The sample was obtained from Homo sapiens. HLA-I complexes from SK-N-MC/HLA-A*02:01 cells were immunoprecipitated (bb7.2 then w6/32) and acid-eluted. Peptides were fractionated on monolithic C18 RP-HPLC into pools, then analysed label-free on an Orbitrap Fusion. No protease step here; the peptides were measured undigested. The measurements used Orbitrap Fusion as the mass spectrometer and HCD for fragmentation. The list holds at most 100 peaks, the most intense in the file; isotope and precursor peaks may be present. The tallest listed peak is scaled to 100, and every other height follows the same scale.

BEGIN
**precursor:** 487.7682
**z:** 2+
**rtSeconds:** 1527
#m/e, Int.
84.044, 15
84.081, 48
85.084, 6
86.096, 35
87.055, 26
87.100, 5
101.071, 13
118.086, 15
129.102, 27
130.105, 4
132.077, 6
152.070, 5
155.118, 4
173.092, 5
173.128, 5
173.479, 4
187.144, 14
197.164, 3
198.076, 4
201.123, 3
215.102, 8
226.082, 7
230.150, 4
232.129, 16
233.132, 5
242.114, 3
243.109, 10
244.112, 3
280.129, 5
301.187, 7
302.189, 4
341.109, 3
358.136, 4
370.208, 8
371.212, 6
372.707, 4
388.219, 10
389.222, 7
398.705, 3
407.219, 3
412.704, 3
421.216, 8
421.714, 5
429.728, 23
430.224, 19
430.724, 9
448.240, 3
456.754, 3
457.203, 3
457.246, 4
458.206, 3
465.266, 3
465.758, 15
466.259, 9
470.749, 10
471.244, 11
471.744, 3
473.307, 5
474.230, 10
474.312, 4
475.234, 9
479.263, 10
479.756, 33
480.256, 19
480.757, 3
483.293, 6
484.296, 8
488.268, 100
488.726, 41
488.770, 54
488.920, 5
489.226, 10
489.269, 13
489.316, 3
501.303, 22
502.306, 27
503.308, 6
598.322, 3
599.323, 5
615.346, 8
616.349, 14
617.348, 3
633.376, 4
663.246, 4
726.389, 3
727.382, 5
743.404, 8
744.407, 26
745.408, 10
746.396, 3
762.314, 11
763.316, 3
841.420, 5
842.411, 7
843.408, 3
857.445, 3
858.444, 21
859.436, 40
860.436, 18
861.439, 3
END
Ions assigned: 118.086 -> y1 | 232.129 -> y2 | 474.230 -> y4 | 230.150 -> b2 | 301.187 -> b3 | 388.219 -> b4 | 501.303 -> b5 | 615.346 -> b6 | 743.404 -> b7 | 857.445 -> b8 | 215.102 -> y2-NH3 | 457.203 -> y4-NH3 | 370.208 -> b4-H2O | 483.293 -> b5-H2O | 598.322 -> b6-NH3 | 473.307 -> a5 | 84.044 -> Q-NH3 immonium | 84.081 -> K-NH3 immonium | 86.096 -> L/I immonium | 87.055 -> N immonium | 101.071 -> Q immonium | 85.084 -> K-NH3 immonium+i | 87.100 -> L/I immonium+i | 233.132 -> y2+i
ID: KTASINQNV (prob. 0.99)
Calculated monoisotopic mass: 973.5193 Da
Precursor mass error: +2.7 ppm
Share of listed intensity explained: 26%
Bonds covered: 7 of 8
Protein match: Kinesin-like protein KIF18A (KIF18A, Q8NI77)
Position in protein: 241-249
Organism: Homo sapiens
Measured neutral mass: 973.522 Da
Order not fixed by the main ion series: K1-T2